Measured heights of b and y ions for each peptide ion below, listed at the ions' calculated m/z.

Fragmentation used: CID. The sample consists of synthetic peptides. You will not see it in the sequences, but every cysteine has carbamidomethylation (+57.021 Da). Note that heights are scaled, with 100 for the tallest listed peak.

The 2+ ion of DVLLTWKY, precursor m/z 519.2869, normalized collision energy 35
182.0812 65 y1
215.1026 49 b2
310.1761 13 y2
328.1867 52 b3
355.6972 3 y5++
412.2393 23 y6++
428.7500 75 b7++
441.2708 67 b4
461.7735 4 y7++
496.2554 77 y3
542.3184 28 b5
597.3031 80 y4
710.3872 83 y5
728.3978 39 b6
823.4713 76 y6
856.4927 100 b7

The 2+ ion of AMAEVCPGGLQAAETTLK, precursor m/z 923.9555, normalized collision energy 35
361.2445 1 y3
403.1646 4 b4
462.2922 5 y4
487.7795 1 y9++
502.2330 9 b5
544.8010 2 y11++
591.3348 5 y5
662.3719 25 y6
673.3427 8 y13++
722.8768 4 y14++
733.4091 6 y7
759.3164 2 b7
787.3981 4 y15++
816.3379 3 b8
822.9167 10 y16++
861.4677 9 y8
873.3593 2 b9
888.4370 1 y17++
974.5517 3 y9
986.4434 4 b10
1031.5731 6 y10
1088.5946 5 y11
1114.5020 3 b11
1185.6473 100 y12
1256.5762 3 b13
1345.6780 42 y13
1385.6188 3 b14
1444.7465 7 y14
1486.6665 1 b15

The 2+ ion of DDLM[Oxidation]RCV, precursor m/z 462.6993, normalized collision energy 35
231.0612 16 b2
278.1169 16 y2
324.1445 7 b5++
344.1452 22 b3
347.6724 100 y5++
404.1598 60 b6++
405.1859 13 y6++
434.2180 74 y3
491.1806 30 b4
581.2534 90 y4
647.2817 25 b5
694.3375 42 y5
807.3124 26 b6